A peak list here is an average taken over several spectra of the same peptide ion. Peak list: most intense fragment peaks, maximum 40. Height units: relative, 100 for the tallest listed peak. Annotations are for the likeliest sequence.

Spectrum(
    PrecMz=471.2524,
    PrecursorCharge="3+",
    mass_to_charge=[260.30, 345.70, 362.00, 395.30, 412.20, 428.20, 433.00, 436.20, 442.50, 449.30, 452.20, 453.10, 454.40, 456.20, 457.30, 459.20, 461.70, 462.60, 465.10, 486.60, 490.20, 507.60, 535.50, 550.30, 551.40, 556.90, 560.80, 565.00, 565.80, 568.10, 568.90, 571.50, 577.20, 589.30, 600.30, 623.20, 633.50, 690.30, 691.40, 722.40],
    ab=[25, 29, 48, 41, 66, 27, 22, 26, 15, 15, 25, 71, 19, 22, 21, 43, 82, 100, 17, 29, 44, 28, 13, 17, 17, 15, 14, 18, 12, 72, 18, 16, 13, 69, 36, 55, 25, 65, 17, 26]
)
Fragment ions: 260.30: y2; 490.20: y4; 589.30: y5; 690.30: y6; 345.70: y6^2+; 395.30: y7^2+; 623.20: b6; 722.40: b7; 362.00: b7^2+; 412.20: b8^2+; 461.70: b9^2+; 633.50: b12^2+; 691.40: y6 M+1
Candidate: HVGLSEVTVDDIK - firm
PTMs: none | Formula: C61H102N16O22 | Protein: Uncharacterized oxidoreductase C215.11c (SPBC215.11c, O94315) | Order not fixed by the main ion series: H1-E6

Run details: The sample material stems from Schizosaccharomyces pombe. The technique used to fragment the peptides was CID. MS2 resolution: low (0.5 m/z tolerance).